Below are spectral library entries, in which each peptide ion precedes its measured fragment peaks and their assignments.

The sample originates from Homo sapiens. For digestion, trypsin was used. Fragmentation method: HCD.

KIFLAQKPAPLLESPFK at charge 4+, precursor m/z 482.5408
120.081=17 (imm. F) / 129.102=45 (y1-H2O) / 130.087=8 (y1-NH3) / 147.113=14 (y1) /
175.119=8 / 183.149=10 / 197.165=10 / 199.181=17 /
217.134=18 (int(PF-CO)) / 233.165=12 (int(IF-CO)) / 245.128=11 (int(PF)) / 261.160=12 (int(IF)) /
288.203=36 / 294.181=20 (y2) / 297.192=19 (int(KPA)) / 371.796=10 /
379.234=8 (int(PAPL)) / 389.255=8 (b3) / 389.807=27 / 391.234=53 (y3) /
407.817=41 / 425.828=15 / 445.796=29 / 460.253=13 (y4-H2O) /
463.807=100 / 474.348=7 (a4) / 478.267=50 (y4) / 485.315=9 (b4-NH3) /
496.289=14 / 499.314=25 (b9²⁺) / 502.339=19 (b4) / 507.330=19 /
571.287=10 / 573.378=13 (b5) / 589.297=25 (y5-H2O) / 607.309=41 (y5) /
701.434=20 (b6) / 706.423=13 / 720.393=33 (y6) / 756.441=8
Confidence in the match: high